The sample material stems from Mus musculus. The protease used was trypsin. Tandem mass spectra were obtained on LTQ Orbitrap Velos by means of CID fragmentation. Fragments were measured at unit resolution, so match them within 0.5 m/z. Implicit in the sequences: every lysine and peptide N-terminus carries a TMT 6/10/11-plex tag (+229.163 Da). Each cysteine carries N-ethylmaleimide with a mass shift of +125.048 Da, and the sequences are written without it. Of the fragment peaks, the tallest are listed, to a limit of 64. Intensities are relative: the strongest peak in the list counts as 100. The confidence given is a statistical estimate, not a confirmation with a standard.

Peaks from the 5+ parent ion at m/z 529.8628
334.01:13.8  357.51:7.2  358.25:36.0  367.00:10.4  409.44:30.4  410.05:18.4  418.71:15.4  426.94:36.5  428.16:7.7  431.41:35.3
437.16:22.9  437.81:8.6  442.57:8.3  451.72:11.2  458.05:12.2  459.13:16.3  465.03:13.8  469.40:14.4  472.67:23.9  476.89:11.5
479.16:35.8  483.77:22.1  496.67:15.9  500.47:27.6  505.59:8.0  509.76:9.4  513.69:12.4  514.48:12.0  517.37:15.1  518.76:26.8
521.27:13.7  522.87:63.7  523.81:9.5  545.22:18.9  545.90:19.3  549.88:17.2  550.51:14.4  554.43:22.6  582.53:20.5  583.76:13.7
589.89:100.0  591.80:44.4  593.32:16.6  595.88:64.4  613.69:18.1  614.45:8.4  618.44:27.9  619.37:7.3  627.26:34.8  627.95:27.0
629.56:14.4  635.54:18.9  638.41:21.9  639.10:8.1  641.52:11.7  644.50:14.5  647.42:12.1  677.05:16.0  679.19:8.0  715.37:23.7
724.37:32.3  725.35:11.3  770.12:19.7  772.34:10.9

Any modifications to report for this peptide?
No, there is none to report.

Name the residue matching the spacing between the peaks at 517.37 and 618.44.
The distance between the peaks is 101.07, which fits the residue mass of threonine (T), 101.05.

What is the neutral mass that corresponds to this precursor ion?
2644.278 Da, which is the difference m/z − 1.00728 multiplied by 5.

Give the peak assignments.
517.37 y(3) +NCR, 618.44 y(4) +T, 715.37 y(5) +P, 358.25 y(5)²⁺, 772.34 y(6) +G, 647.42 y(10)²⁺, 595.88 y(15)³⁺, 593.32 b(3) +YSI, 724.37 b(4) +M, 431.41 b(5)²⁺ +H, 627.26 b(9)²⁺, 770.12 b(11)²⁺ +VW, 591.80 b(13)³⁺ +PH, 677.05 b(10)²⁺ or b(16)³⁺, 619.37 y(4) isotope, 725.35 b(4) isotope

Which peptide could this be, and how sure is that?
YSIMHPGTHVWPHTGPTNCR
Posterior probability: 0.99

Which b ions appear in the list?
b3, b4, b5, b9, b11 and b13.

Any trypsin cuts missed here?
No, none.

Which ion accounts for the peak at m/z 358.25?
For m/z 358.25, the assignment is y(5)²⁺: the last 5 residues (PTNCR), charge 2+.